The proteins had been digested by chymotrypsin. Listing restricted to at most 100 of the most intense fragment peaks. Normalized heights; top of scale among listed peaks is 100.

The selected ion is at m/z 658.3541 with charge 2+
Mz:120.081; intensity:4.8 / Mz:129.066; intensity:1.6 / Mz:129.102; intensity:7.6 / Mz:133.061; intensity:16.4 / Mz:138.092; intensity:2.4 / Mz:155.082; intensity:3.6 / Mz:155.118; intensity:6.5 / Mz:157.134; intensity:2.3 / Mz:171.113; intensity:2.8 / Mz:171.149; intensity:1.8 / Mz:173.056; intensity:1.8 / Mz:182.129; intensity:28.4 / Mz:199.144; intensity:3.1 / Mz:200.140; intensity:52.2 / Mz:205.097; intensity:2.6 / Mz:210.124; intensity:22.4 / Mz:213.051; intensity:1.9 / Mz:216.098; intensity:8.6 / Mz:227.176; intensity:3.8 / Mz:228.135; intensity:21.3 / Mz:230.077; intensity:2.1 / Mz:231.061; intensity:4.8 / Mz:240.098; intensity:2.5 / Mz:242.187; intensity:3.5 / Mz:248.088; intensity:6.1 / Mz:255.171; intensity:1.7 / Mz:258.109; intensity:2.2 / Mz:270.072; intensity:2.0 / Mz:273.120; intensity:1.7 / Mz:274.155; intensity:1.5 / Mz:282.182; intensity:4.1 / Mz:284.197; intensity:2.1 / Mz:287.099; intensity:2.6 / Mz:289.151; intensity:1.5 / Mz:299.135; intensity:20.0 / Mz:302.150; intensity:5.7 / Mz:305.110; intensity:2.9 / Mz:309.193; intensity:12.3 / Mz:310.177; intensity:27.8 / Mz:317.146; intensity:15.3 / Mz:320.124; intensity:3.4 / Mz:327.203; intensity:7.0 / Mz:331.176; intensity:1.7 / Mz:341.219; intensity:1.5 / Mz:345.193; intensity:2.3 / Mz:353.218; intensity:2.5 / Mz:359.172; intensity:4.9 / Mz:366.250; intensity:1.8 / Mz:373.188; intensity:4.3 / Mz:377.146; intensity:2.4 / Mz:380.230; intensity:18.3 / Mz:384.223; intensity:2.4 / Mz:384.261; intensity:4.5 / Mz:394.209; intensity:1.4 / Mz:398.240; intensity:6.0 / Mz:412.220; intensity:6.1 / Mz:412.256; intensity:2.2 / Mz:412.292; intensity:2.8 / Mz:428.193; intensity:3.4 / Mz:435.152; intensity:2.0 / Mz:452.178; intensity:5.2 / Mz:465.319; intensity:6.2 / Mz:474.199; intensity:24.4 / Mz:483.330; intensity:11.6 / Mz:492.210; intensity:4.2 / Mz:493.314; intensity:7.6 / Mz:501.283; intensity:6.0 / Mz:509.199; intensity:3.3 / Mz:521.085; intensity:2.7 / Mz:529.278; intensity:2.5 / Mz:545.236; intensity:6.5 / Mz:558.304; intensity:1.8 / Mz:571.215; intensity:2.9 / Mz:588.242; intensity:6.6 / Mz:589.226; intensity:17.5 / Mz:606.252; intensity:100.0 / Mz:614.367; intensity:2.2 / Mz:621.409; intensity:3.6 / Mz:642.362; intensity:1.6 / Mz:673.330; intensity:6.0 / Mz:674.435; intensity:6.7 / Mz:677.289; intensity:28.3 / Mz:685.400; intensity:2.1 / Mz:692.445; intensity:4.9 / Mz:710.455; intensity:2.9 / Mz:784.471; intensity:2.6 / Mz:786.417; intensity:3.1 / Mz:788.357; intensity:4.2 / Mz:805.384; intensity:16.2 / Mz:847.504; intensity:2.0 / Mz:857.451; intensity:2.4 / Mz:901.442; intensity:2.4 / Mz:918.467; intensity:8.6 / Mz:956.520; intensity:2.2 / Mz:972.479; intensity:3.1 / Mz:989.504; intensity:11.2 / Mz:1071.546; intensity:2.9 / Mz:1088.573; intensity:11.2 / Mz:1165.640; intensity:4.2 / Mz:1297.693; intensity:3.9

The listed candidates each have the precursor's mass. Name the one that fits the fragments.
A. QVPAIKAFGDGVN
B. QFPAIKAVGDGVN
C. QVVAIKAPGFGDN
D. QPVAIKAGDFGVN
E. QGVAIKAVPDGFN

Option C. b and y ions matched to peaks: 4 for A, 4 for B, 15 for C, 2 for D and 2 for E.

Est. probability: 0.99
Annotation: imm F = 120.08 | y1 = 133.06 | PG internal = 155.08 | VA internal = 171.11 | VV-CO internal = 171.15 | GD internal = 173.06 | VV internal = 199.14 | a2 = 200.14 | GF internal = 205.10 | b2-H2O = 210.12 | b2 = 228.14 | y2-H2O = 230.08 | y2-NH3 = 231.06 | IK internal = 242.19 | y2 = 248.09 | VAI internal = 284.20 | y3-H2O = 287.10 | PGF internal = 302.15 | y3 = 305.11 | b3-H2O = 309.19 | b3-NH3 = 310.18 | FGD internal = 320.12 | b3 = 327.20 | PGFG internal = 359.17 | APGF internal = 373.19 | GFGD internal = 377.15 | b4-H2O = 380.23 | AIKA internal = 384.26 | b4 = 398.24 | VAIK internal = 412.29 | y4-NH3 = 435.15 | y4 = 452.18 | PGFGD internal = 474.20 | b5-H2O = 493.31 | y5 = 509.20 | y6-H2O = 588.24 | y6-NH3 = 589.23 | y6 = 606.25 | b6-H2O = 621.41 | y7 = 677.29 | b7-H2O = 692.45 | b7 = 710.46 | y8-NH3 = 788.36 | y8 = 805.38 | b9-NH3 = 847.50 | y9-NH3 = 901.44 | y9 = 918.47 | y10-NH3 = 972.48 | y10 = 989.50 | y11-NH3 = 1071.55 | y11 = 1088.57 | b12-H2O = 1165.64